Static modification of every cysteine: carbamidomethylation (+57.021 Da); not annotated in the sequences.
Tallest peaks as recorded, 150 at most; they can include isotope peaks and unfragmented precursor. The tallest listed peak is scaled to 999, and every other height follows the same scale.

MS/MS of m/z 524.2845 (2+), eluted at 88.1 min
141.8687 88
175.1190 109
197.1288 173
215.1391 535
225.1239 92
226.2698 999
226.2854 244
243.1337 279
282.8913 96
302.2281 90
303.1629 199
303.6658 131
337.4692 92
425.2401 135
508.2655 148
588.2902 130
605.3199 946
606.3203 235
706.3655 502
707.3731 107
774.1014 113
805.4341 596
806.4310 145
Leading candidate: ELVTPWFR [confident, 99%]
Modified residues: none
Cleavages seen: 5 of 7
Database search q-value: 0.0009
Species: Chlamydomonas reinhardtii
Measured neutral mass: 1046.554 Da
Order not shown by the fragments: E1-L2, W6-F7
Annotated peaks: 175.1190 = y1, 215.1391 = a2, 225.1239 = b2-H2O, 243.1337 = b2, 303.1629 = y4++, 303.6658 = y4++ isotope, 425.2401 = b4-H2O, 508.2655 = y3, 588.2902 = y4-NH3, 605.3199 = y4, 606.3203 = y4 isotope, 706.3655 = y5, 707.3731 = y5 isotope, 805.4341 = y6, 806.4310 = y6 isotope

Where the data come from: The study covers Synechocystis sp. PCC 6803 and Chlamydomonas reinhardtii. Sample details: extract: co-immunoprecipitation eluate, in-gel trypsin digest. Digest: trypsin. Note that fragmentation was by HCD.